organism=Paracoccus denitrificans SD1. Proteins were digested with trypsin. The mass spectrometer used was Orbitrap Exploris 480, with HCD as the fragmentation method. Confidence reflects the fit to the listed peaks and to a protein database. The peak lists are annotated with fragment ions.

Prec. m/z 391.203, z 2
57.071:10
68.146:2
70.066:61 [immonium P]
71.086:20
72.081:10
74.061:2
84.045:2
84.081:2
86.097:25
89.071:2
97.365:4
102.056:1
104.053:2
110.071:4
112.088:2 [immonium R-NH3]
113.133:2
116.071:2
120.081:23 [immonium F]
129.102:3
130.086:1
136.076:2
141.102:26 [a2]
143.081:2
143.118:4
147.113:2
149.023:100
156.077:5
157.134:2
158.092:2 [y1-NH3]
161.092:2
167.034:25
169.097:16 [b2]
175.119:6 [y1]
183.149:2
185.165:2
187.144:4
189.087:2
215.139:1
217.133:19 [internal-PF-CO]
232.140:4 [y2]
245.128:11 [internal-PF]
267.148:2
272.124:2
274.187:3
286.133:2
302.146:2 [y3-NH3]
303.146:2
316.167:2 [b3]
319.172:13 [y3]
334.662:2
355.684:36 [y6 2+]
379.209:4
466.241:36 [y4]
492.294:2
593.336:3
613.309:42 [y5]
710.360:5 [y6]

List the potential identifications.
APFFSGR
Certainty: 0.99
Other possibilities: -

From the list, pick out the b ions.
b2 and b3.

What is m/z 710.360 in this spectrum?
What appears at m/z 710.360 is y6, namely the last 6 residues (PFFSGR), charge 1+.

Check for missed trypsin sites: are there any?
No missed cleavages.

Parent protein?
Phenylalanine--tRNA ligase beta subunit (pheT, A1B4B0), residues 219 to 225.